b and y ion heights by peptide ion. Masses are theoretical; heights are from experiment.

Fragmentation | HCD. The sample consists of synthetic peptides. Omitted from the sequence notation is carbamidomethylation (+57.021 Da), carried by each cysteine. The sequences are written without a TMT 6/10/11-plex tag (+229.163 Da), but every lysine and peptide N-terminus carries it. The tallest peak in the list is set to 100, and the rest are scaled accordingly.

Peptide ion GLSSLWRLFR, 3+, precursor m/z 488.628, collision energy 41
{175.119, 62} [y1]
{287.192, 16} [b1]
{296.190, 3} [y4^2]
{322.187, 17} [y2]
{389.230, 3} [y5^2]
{400.276, 30} [b2]
{435.271, 34} [y3]
{445.772, 3} [y6^2]
{487.308, 41} [b3]
{489.288, 11} [y7^2]
{515.306, 25} [b7^2]
{532.804, 7} [y8^2]
{571.848, 3} [b8^2]
{574.340, 100} [b4]
{589.346, 4} [y9^2]
{591.373, 1} [y4]
{645.382, 9} [b9^2]
{687.424, 23} [b5]
{777.452, 2} [y5]
{873.503, 16} [b6]
{890.536, 5} [y6]
{1064.600, 2} [y8]

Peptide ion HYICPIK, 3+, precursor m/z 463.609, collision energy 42
{184.118, 3} [b1^2]
{265.650, 6} [b2^2]
{293.710, 5} [y3^2]
{322.192, 1} [b3^2]
{367.229, 100} [b1]
{376.276, 74} [y1]
{489.360, 29} [y2]
{530.292, 63} [b2]
{586.413, 37} [y3]
{643.377, 12} [b3]
{746.443, 4} [y4]
{803.407, 1} [b4]

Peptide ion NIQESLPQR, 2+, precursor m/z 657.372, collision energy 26
{175.119, 52} [y1]
{344.213, 46} [b1]
{400.230, 36} [y3]
{457.297, 37} [b2]
{513.314, 10} [y4]
{585.356, 25} [b3]
{600.346, 82} [y5]
{714.398, 60} [b4]
{729.389, 14} [y6]
{801.430, 46} [b5]
{857.448, 39} [y7]
{914.514, 100} [b6]
{970.532, 33} [y8]
{1139.626, 26} [b8]

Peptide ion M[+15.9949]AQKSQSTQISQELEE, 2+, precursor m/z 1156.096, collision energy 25
{377.206, 9} [b1]
{390.187, 3} [y3]
{448.243, 4} [b2]
{519.230, 3} [y4]
{576.301, 4} [b3]
{647.288, 6} [y5]
{668.868, 4} [b8^2]
{732.898, 18} [b9^2]
{734.320, 14} [y6]
{789.440, 57} [b10^2]
{832.956, 14} [b11^2]
{847.404, 7} [y7]
{896.985, 31} [b12^2]
{933.559, 7} [b4]
{961.506, 91} [b13^2]
{975.463, 3} [y8]
{1018.048, 93} [b14^2]
{1076.511, 3} [y9]
{1082.570, 100} [b15^2]
{1235.682, 3} [b7]
{1336.729, 5} [b8]
{1577.872, 3} [b10]

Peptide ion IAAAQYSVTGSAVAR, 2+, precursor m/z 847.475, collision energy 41
{175.119, 92} [y1]
{246.156, 14} [y2]
{343.254, 100} [b1]
{345.224, 9} [y3]
{414.291, 94} [b2]
{416.262, 12} [y4]
{485.328, 84} [b3]
{503.294, 6} [y5]
{556.366, 62} [b4]
{560.315, 16} [y6]
{661.363, 15} [y7]
{684.424, 76} [b5]
{760.431, 10} [y8]
{847.463, 54} [y9]
{934.520, 24} [b7]
{1010.527, 18} [y10]
{1033.588, 5} [b8]
{1134.636, 2} [b9]
{1138.585, 13} [y11]
{1209.622, 17} [y12]
{1278.689, 2} [b11]
{1280.659, 16} [y13]
{1351.696, 32} [y14]

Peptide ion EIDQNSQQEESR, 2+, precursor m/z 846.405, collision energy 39
{175.119, 29} [y1]
{262.151, 53} [y2]
{359.213, 83} [b1]
{391.194, 20} [y3]
{472.297, 28} [b2]
{520.236, 8} [y4]
{587.324, 100} [b3]
{648.295, 8} [y5]
{715.382, 23} [b4]
{776.353, 7} [y6]
{829.425, 24} [b5]
{863.385, 12} [y7]
{916.457, 14} [b6]
{977.428, 11} [y8]
{1044.516, 13} [b7]
{1105.487, 51} [y9]
{1172.574, 8} [b8]
{1220.514, 17} [y10]
{1301.617, 6} [b9]
{1333.598, 16} [y11]
{1430.660, 4} [b10]
{1517.692, 5} [b11]

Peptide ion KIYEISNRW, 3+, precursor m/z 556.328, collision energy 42
{205.097, 4} [y1]
{294.218, 32} [b1^2]
{350.760, 20} [b2^2]
{361.198, 5} [y2]
{432.291, 33} [b3^2]
{475.241, 4} [y3]
{496.813, 100} [b4^2]
{553.355, 24} [b5^2]
{562.273, 12} [y4]
{587.428, 11} [b1]
{596.871, 18} [b6^2]
{653.892, 22} [b7^2]
{675.357, 20} [y5]
{700.512, 3} [b2]
{804.400, 12} [y6]
{863.576, 3} [b3]
{967.463, 18} [y7]
{992.618, 10} [b4]
{1080.547, 15} [y8]

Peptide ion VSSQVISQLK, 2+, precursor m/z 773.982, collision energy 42
{329.239, 67} [b1]
{376.276, 85} [y1]
{416.271, 37} [b2]
{489.360, 39} [y2]
{503.303, 31} [b3]
{617.418, 16} [y3]
{631.361, 100} [b4]
{704.450, 44} [y4]
{730.430, 65} [b5]
{817.534, 20} [y5]
{843.514, 24} [b6]
{916.603, 8} [y6]
{930.546, 12} [b7]
{1044.661, 2} [y7]
{1058.604, 7} [b8]
{1131.693, 3} [y8]
{1171.688, 3} [b9]
{1218.725, 7} [y9]

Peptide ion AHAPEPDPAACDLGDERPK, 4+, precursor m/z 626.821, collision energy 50
{219.637, 22} [b2^2]
{237.168, 4} [y2^2]
{255.155, 8} [b3^2]
{301.207, 64} [b1]
{303.682, 3} [b4^2]
{315.218, 6} [y3^2]
{368.203, 5} [b5^2]
{376.276, 13} [y1]
{379.740, 20} [y4^2]
{438.266, 100} [b2]
{465.764, 1} [y6^2]
{473.328, 41} [y2]
{474.243, 2} [b7^2]
{509.303, 60} [b3]
{522.306, 9} [y7^2]
{579.819, 1} [y8^2]
{606.356, 2} [b4]
{629.430, 3} [y3]
{659.835, 3} [y9^2]
{695.353, 3} [y10^2]
{730.872, 2} [y11^2]
{735.399, 5} [b5]
{758.472, 14} [y4]
{779.398, 2} [y12^2]
{873.499, 1} [y5]
{930.521, 3} [y6]
{947.478, 1} [b7]
{1043.605, 5} [y7]
{1158.632, 2} [y8]
{1318.662, 2} [y9]
{1389.699, 1} [y10]
{1460.736, 1} [y11]

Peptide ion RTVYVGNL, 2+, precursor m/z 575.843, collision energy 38
{132.102, 17} [y1]
{246.145, 19} [y2]
{303.166, 7} [y3]
{375.229, 55} [b4^2]
{386.271, 11} [b1]
{402.235, 4} [y4]
{424.763, 38} [b5^2]
{453.274, 60} [b6^2]
{487.319, 5} [b2]
{510.295, 100} [b7^2]
{586.387, 14} [b3]
{749.451, 36} [b4]
{848.519, 14} [b5]
{905.541, 27} [b6]
{1019.584, 12} [b7]